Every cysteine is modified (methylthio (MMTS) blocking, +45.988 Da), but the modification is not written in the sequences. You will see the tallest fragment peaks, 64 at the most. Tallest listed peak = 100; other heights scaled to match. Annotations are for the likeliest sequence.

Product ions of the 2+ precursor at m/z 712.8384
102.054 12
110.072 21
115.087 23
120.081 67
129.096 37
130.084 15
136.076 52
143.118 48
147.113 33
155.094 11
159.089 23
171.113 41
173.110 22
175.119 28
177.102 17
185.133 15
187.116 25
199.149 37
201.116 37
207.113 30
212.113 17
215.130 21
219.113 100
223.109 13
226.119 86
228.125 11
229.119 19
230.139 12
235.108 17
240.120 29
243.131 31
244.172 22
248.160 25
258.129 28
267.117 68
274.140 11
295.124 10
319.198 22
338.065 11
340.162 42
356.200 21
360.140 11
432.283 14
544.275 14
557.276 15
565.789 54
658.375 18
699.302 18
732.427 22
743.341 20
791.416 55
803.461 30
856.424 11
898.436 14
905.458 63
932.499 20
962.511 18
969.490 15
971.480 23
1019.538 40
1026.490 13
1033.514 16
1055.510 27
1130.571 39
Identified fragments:
y1	147.113
y2	248.160
y3	319.198
y4	432.283
y7	791.416
y8	905.458
y9	1033.514
y10	1130.571
y10^2	565.789
y1-17	130.084
y10-17^2	557.276
a2	267.117
int PQN	340.162
int PCI	360.140
imm(Y)	136.076
Top hit: YMPQNPCIIATK 0.99
Formula: C62H101N15O17S3
Theoretical neutral mass: 1423.6662 Da
Explained intensity: 29%
Bonds covered: 8 of 11
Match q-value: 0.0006
Measured neutral mass: 1423.662 Da
Order taken from the database: Y1-M2, P6-I8

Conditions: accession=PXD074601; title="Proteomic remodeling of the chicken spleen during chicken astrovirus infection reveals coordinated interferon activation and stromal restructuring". The sample is from Gallus gallus. Conditions of this sample: strain: specific-pathogen-free White Leghorn; material: spleen; time: 4 days post-infection. Digest: trypsin. The instrument used was Q Exactive.